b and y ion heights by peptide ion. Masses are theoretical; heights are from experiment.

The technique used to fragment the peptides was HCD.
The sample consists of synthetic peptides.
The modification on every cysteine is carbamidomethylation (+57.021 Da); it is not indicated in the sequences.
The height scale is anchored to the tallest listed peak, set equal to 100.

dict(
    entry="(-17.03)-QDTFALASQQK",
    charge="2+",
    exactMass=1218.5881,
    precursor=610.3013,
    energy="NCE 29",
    ms2=[(147.113,7,"y1"),(275.171,10,"y2"),(328.114,11,"b3"),(403.230,6,"y3"),(446.748,2,"y8^2"),(475.182,71,"b4"),(490.262,45,"y4"),(546.219,65,"b5"),(561.299,100,"y5"),(659.304,11,"b6"),(674.383,66,"y6"),(730.341,2,"b7"),(745.420,46,"y7"),(892.489,4,"y8")]
)

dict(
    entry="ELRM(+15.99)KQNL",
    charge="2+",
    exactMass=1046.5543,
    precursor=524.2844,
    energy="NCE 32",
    ms2=[(132.102,21,"y1"),(246.145,76,"y2"),(374.203,21,"y3"),(399.235,24,"b3"),(401.716,44,"b6^2"),(403.221,25,"y6^2"),(458.737,95,"b7^2"),(459.763,39,"y7^2"),(546.270,18,"b4"),(674.365,76,"b5"),(802.424,100,"b6"),(805.435,20,"y6")]
)

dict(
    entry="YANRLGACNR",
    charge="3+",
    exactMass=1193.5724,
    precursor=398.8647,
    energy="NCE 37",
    ms2=[(175.119,25,"y1"),(225.100,1,"y3^2"),(235.108,4,"b2"),(289.162,8,"y2"),(423.722,6,"y7^2"),(449.193,14,"y3"),(480.743,35,"y8^2"),(505.252,2,"b4"),(516.262,100,"y9^2"),(520.230,11,"y4"),(577.251,56,"y5"),(690.335,35,"y6")]
)

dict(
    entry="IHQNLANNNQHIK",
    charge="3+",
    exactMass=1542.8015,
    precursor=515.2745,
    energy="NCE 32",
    ms2=[(147.113,38,"y1"),(251.150,77,"b2"),(260.197,19,"y2"),(303.672,10,"b5^2"),(377.204,7,"y6^2"),(379.209,16,"b3"),(397.256,23,"y3"),(434.225,7,"y7^2"),(469.744,8,"y8^2"),(493.252,100,"b4"),(525.314,11,"y4"),(526.286,7,"y9^2"),(606.336,48,"b5"),(639.357,34,"y5"),(642.813,10,"b11^2"),(647.337,12,"y11^2"),(677.373,20,"b6"),(715.866,7,"y12^2"),(753.400,25,"y6"),(791.416,6,"b7"),(867.443,53,"y7"),(938.480,23,"y8")]
)

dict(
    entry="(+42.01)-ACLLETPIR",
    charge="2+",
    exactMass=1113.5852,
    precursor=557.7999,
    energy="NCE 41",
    ms2=[(175.119,46,"y1"),(274.086,100,"b2"),(288.203,4,"y2"),(385.256,26,"y3"),(387.170,20,"b3"),(486.303,59,"y4"),(615.346,66,"y5"),(728.430,82,"y6"),(841.514,29,"y7"),(1001.545,3,"y8")]
)

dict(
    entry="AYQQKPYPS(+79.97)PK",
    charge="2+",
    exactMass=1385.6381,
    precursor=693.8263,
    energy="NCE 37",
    ms2=[(147.113,26,"y1"),(235.108,80,"b2"),(244.166,100,"y2"),(363.166,72,"b3"),(411.164,9,"y3"),(491.225,20,"b4"),(508.217,47,"y4"),(619.320,6,"b5"),(716.373,9,"b6"),(768.333,54,"y6"),(879.436,28,"b7"),(896.428,15,"y7")]
)

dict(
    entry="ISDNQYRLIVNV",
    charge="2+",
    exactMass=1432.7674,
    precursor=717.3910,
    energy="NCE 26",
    ms2=[(118.086,5,"y1"),(201.123,12,"b2"),(232.129,62,"y2"),(316.150,5,"b3"),(331.198,31,"y3"),(439.212,6,"b7^2"),(444.282,4,"y4"),(495.754,34,"b8^2"),(552.296,24,"b9^2"),(558.252,7,"b5"),(601.830,22,"b10^2"),(658.852,25,"b11^2"),(713.467,13,"y6"),(876.530,18,"y7"),(990.500,39,"b8"),(1004.589,7,"y8"),(1103.584,85,"b9"),(1118.632,8,"y9"),(1202.653,100,"b10"),(1233.659,19,"y10"),(1316.696,7,"b11"),(1320.691,13,"y11")]
)

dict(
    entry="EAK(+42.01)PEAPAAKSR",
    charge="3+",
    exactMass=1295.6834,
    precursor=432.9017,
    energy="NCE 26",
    ms2=[(262.151,1,"y2"),(299.148,1,"b5^2"),(315.190,13,"y6^2"),(350.709,12,"y7^2"),(371.193,8,"b3"),(390.246,2,"y3"),(415.230,4,"y8^2"),(461.283,4,"y4"),(463.756,100,"y9^2"),(532.320,4,"y5"),(548.809,6,"y10^2"),(629.373,23,"y6"),(700.410,14,"y7"),(829.453,5,"y8"),(926.505,1,"y9")]
)

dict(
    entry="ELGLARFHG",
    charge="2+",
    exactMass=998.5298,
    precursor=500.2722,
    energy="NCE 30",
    ms2=[(213.098,10,"y2"),(243.134,13,"b2"),(300.155,10,"b3"),(350.698,4,"y6^2"),(360.167,3,"y3"),(379.209,26,"y7^2"),(413.239,4,"b4"),(435.751,30,"y8^2"),(462.756,12,"b8^2"),(484.277,7,"b5"),(516.268,8,"y4"),(587.305,40,"y5"),(640.378,4,"b6"),(700.389,10,"y6"),(757.410,100,"y7"),(787.446,10,"b7"),(870.494,3,"y8")]
)

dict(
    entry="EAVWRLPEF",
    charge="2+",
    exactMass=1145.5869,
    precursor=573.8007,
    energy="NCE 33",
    ms2=[(166.086,39,"y1"),(201.087,36,"b2"),(295.129,2,"y2"),(300.155,4,"b3"),(392.182,28,"y3"),(424.227,2,"y6^2"),(473.761,2,"y7^2"),(505.266,5,"y4"),(642.336,19,"b5"),(661.367,36,"y5"),(755.420,14,"b6"),(847.446,100,"y6"),(852.473,3,"b7"),(946.515,40,"y7"),(981.515,14,"b8"),(1017.552,5,"y8")]
)